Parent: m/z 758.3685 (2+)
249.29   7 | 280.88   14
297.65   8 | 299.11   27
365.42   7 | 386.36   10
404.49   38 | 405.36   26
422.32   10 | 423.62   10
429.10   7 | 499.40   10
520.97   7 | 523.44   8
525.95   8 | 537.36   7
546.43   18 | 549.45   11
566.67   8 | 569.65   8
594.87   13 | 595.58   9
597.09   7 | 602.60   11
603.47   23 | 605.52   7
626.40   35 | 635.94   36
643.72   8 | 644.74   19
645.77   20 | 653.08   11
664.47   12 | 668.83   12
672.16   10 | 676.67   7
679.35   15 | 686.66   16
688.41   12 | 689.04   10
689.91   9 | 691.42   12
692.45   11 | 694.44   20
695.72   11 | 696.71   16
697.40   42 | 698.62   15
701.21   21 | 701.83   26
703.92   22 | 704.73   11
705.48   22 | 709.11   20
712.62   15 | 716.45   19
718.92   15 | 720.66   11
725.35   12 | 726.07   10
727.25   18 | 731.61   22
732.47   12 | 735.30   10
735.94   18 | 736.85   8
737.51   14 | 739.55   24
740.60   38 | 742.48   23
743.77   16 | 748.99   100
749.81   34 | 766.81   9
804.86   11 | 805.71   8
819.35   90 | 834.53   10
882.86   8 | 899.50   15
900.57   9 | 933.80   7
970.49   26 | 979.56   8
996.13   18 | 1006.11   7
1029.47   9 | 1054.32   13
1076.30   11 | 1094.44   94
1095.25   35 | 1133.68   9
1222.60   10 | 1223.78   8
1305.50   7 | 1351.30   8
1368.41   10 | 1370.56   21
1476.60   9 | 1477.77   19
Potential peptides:
  IRLYGTDC(+57.02)DQFK (high, 99%)
Formula: C66H102N18O21S
Calculated monoisotopic mass: 1514.7188 Da
Mass error: +2.4 ppm
Share of listed intensity explained: 30%
Backbone bonds with an ion: 7 of 11
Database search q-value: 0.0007
Protein: glucan endo-1,3-beta-D-glucosidase (M408DRAFT_328662, A0A0C3AXW3)
Position in protein: 8-19
Precursor neutral mass: 1514.722 Da
Order not shown by the fragments: R2-Y4, T6-D7, F11-K12
Identified fragments: 365.42 b3-H2O; 422.32 y3; 537.36 y4; 546.43 b4; 603.47 b5; 679.35 y5-H2O; 697.40 y5; 701.83 y11²⁺; 748.99 p-H2O²⁺; 819.35 b7; 970.49 y8; 979.56 b8; 1094.44 b9; 1095.25 b9 13C; 1222.60 b10; 1223.78 b10 13C

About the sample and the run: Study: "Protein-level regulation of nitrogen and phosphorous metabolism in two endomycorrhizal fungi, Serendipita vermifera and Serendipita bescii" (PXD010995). Taxonomy: Serendipita vermifera MAFF 305830. Fungal material lysed in SDS buffer, proteins TCA-precipitated, denatured, reduced and trypsin-digested; peptides analysed by two-dimensional LC-MS/MS on an LTQ Orbitrap. The sample: method: 2D LC-MS/MS, LTQ Orbitrap. The peptides result from digestion with trypsin. Fragment m/z values are accurate only to about 0.5.